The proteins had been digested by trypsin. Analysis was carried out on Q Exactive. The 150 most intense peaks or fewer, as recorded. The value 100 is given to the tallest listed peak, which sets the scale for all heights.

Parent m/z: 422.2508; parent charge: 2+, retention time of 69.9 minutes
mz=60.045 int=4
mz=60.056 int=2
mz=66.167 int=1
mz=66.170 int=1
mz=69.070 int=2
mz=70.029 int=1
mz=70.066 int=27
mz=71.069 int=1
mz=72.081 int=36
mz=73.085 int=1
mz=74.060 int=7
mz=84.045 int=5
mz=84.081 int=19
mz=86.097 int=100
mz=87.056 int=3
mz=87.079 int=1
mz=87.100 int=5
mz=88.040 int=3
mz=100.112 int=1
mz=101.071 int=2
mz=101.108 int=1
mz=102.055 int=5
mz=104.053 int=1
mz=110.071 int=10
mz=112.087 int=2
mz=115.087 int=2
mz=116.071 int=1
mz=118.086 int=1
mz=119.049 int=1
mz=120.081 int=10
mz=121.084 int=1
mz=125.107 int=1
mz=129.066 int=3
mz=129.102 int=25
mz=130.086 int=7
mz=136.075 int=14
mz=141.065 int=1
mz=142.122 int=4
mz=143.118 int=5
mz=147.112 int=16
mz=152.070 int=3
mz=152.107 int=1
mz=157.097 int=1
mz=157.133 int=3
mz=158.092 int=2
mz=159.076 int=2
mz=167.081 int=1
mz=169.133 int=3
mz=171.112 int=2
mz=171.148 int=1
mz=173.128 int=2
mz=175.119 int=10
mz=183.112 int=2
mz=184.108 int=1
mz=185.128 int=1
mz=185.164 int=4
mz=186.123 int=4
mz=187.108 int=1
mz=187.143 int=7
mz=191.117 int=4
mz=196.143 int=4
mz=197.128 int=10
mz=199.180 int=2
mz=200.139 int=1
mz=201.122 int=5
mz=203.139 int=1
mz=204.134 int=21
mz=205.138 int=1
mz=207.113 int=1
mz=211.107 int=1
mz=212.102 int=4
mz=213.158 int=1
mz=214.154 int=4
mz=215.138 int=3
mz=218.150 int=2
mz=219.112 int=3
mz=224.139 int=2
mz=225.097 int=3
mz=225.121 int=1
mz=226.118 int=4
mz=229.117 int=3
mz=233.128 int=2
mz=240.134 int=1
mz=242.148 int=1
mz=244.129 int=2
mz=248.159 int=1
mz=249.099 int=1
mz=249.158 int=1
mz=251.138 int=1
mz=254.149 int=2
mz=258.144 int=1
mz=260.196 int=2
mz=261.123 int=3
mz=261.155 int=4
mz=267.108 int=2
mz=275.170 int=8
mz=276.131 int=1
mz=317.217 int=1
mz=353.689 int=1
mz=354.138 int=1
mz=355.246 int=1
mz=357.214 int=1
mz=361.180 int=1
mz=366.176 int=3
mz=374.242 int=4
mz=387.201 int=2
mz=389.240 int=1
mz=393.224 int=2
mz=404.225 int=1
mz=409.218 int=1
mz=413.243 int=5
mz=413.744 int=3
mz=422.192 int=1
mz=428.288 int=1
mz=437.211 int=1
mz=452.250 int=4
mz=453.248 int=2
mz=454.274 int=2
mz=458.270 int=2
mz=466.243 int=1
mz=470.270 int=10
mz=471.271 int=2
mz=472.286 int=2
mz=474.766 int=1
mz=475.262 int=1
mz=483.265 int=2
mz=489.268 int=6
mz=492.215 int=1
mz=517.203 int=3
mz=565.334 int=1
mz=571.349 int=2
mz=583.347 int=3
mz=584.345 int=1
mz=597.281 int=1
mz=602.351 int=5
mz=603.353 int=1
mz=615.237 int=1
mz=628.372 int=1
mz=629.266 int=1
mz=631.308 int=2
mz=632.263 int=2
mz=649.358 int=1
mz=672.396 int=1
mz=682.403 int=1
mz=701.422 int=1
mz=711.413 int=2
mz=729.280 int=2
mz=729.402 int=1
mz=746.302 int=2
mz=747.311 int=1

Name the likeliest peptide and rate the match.
1. QILDLNK (prob. 0.99)

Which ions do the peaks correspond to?
| m/z | ion |
|---|---|
| 147.112 | y1 |
| 261.155 | y2 |
| 374.242 | y3 |
| 489.268 | y4 |
| 602.351 | y5 |
| 242.148 | b2 |
| 470.270 | b4 |
| 583.347 | b5 |
| 129.102 | y1-H2O |
| 130.086 | y1-NH3 |
| 244.129 | y2-NH3 |
| 357.214 | y3-NH3 |
| 224.139 | b2-H2O |
| 225.121 | b2-NH3 |
| 452.250 | b4-H2O |
| 565.334 | b5-H2O |
| 101.071 | a1 |
| 214.154 | a2 |
| 413.243 | prec-H2O^2 |
| 84.045 | immonium Q-NH3 |
| 84.081 | immonium K-NH3 |
| 86.097 | immonium L/I |
| 87.056 | immonium N |
| 88.040 | immonium D |
| 101.108 | immonium K |
| 87.100 | immonium L/I iso1 |
| 413.744 | prec-H2O^2 iso1 |
| 471.271 | b4 iso1 |
| 584.345 | b5 iso1 |
| 603.353 | y5 iso1 |

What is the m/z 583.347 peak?
m/z 583.347 is labelled b5, which refers to the first 5 residues (QILDL), charge 1+.